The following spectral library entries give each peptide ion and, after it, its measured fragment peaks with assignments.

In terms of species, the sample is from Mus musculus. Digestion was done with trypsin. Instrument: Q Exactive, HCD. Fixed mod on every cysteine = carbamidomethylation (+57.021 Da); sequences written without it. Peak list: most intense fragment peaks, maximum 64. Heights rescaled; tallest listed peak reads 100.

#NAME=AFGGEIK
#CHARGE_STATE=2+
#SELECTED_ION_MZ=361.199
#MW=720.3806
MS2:
70.0654|18
72.0811|14
74.0605|4
84.0446|11 = E-H2O immonium
84.0811|24 = K-NH3 immonium
86.0967|77 = L/I immonium
87.0555|10
88.0396|14
101.0711|4
102.0552|9 = E immonium
110.0717|7
120.0809|100 = F immonium
129.1023|29 = y1-H2O
130.0864|17 = y1-NH3
132.0811|4
136.0760|4
140.0710|4
141.0657|3
147.1129|36 = y1
158.0927|3
159.0765|14 = int. GE-CO
159.0916|6
170.0605|9
173.1289|3
175.1190|12
185.0924|4
186.1238|9
187.0710|5 = int. GE
187.1441|9
191.1181|54 = a2
200.1395|7
201.1236|8
214.1188|3
215.1396|3
219.1126|9 = b2
228.1343|10
240.1336|4
258.1449|14
260.1984|4 = y2
261.1597|3
262.1170|4 = int. FGG
276.1543|14
288.2039|3
294.1812|12
318.4552|3
338.8052|33
344.1763|4
353.6640|4
357.1781|4 = int. GGEI
365.1819|3
375.2362|11
376.2379|12
389.2400|10 = y3
390.1982|4
486.2556|7 = y5-NH3
488.3178|3
489.3205|5
503.2834|23 = y5
507.2932|2
508.2456|4
536.3082|6
537.2640|4
616.3455|2
650.3517|8 = y6
$$$$
Conf.: 95%

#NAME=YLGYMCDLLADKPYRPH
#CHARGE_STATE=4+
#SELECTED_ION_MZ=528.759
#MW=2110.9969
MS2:
147.1125|12
157.1336|16
159.1126|10
173.0924|39
175.1197|10
183.1132|8
185.1286|13
193.0975|45
199.1807|21
201.0871|33
201.1238|56
215.1391|15
219.1493|9
221.0919|17
226.1188|15
227.1754|17
229.1180|24
243.1330|8
244.1293|20
249.1599|63 = a2
253.1298|10 = y2
276.0643|17
277.1542|20 = b2
300.1552|9 = int. LAD
316.1163|22
334.1769|28 = b3
373.2826|10
387.1524|10
389.1498|12 = int. CDL
399.2237|15 = y6^2
407.1054|15 = int. MCD
417.2259|8 = int. PYR
432.2567|8
469.2451|16 = a4
492.2578|33 = y8^2
497.2414|13 = b4
503.2934|28
532.2872|12
548.7976|29 = y9^2
549.3019|29 = y9^2+i
559.3864|25
572.2963|10 = y4
584.2284|10
602.3615|24
605.3417|16 = y10^2
662.8522|18 = y11^2
663.3571|20 = y11^2+i
669.3472|100 = y5
672.4608|23
715.4455|11
734.3594|9 = y12-NH3^2
741.3881|20
742.8729|27 = y12^2
743.8599|10
797.4453|19 = y6
808.3936|24 = y13^2
813.4423|12
828.5317|11
858.5292|62
869.4583|10
912.4684|11 = y7
956.4783|8
983.5056|11 = y8
2108.8743|8
$$$$
Conf.: 99%